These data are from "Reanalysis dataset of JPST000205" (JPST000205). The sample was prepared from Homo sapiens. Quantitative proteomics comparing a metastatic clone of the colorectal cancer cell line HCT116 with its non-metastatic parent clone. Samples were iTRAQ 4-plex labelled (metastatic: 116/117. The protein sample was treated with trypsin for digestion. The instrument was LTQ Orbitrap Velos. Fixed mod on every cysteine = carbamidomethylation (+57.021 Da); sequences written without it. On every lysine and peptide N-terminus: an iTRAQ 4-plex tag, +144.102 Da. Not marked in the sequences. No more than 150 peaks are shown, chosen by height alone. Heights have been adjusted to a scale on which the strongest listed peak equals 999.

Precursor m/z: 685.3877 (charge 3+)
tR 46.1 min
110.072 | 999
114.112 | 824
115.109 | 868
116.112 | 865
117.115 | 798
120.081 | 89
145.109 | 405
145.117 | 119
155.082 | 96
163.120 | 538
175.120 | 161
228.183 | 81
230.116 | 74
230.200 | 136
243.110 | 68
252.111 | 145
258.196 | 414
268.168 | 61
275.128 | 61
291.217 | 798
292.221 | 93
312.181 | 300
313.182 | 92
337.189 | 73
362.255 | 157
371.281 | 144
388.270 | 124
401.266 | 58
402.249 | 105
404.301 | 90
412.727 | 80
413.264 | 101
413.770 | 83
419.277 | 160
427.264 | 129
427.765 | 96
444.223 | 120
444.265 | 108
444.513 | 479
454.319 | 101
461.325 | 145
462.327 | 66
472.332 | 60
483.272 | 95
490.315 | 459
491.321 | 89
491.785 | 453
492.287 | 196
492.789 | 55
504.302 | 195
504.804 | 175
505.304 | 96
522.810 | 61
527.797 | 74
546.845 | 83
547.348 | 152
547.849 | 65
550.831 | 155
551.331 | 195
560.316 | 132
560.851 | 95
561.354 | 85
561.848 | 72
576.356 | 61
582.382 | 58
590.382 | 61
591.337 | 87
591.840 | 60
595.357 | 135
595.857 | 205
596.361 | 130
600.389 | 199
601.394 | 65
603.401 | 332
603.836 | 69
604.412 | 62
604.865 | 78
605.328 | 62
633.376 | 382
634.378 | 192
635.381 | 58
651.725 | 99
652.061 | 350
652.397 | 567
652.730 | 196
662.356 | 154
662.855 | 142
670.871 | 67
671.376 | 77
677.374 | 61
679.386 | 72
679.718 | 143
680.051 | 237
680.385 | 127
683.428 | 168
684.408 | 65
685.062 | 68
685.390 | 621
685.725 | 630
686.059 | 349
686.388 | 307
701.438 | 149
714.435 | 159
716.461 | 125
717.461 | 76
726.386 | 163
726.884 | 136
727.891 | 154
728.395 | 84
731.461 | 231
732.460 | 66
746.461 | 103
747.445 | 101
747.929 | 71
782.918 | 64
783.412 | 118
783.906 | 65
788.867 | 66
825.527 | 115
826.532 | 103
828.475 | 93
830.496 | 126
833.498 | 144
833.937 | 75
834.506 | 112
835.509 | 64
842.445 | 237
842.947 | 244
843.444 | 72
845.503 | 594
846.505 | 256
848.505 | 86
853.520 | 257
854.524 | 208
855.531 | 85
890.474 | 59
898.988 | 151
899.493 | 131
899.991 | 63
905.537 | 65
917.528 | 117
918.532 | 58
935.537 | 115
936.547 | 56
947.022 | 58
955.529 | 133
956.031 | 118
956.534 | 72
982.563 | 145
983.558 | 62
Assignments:
immonium H 110.072
reporter ion 115.109
reporter ion 116.112
reporter ion 114.112
reporter ion 117.115
y(1) 291.217
precursor^3+ iso1 685.725
precursor^3+ 685.390
y(6) 845.503
y(3) 490.315
y(7)^2+ 491.785
b(1) 258.196
tag ion 145.109
precursor^3+ iso2 686.059
y(4) 603.401
precursor^3+ iso3 686.388
y(6) iso1 846.505
y(13)^2+ iso1 842.947
y(13)^2+ 842.445
precursor-NH3^3+ iso1 680.051
y(5) 731.461
b(4) 600.389
y(7)^2+ iso1 492.287
b(5)-H2O 683.428
b(11)^2+ 726.386
y(2) 419.277
y(5)-NH3 714.435
b(10)^2+ 662.356
y(11)^2+ 727.891
y(14)^2+ 898.988
b(5) 701.438
y(7) 982.563
internal HN 252.111
b(2) 371.281
precursor-NH3^3+ 679.718
b(10)^2+ iso1 662.855
a(1) 230.200
b(11)^2+ iso1 726.884
y(8)^2+ 560.316
y(14)^2+ iso1 899.493
precursor-NH3^3+ iso2 680.385
b(6)-H2O 830.496
y(12)-NH3^2+ 783.412
b(7)-H2O 917.528
b(7) 935.537
y(2)-NH3 402.249
b(3)-H2O 454.319
y(7)-NH3^2+ 483.272
y(6)-NH3 828.475
y(1) iso1 292.221
y(3) iso1 491.321
immonium F 120.081
b(6) 848.505
y(11)^2+ iso1 728.395
y(13)-NH3^2+ 833.937
b(8)-H2O^2+ 527.797
internal TQ 230.116
y(13)^2+ iso2 843.444
precursor-H2O^3+ 679.386
y(9)^2+ 603.836
internal NQ 243.110
y(5) iso1 732.460
b(4) iso1 601.394
y(12)-NH3^2+ iso1 783.906
y(14)^2+ iso2 899.991
b(9)^2+ 605.328
y(4) iso1 604.412
y(7) iso1 983.558
internal HH 275.128
y(10)^2+ 677.374
b(3) 472.332
y(14)-NH3^2+ 890.474
y(2)-H2O 401.266
b(7)-H2O iso1 918.532
b(4)-H2O 582.382
b(7) iso1 936.547
y(7)^2+ iso2 492.789
Peptide: LITQTFSHHNQLAQK
Assignment confidence: 99%
Chemical formula: C86[13C]6H148N26[15N]2O25
Precursor error: +4.9 ppm
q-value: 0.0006
Species: Homo sapiens
Observed mass: 2053.141 Da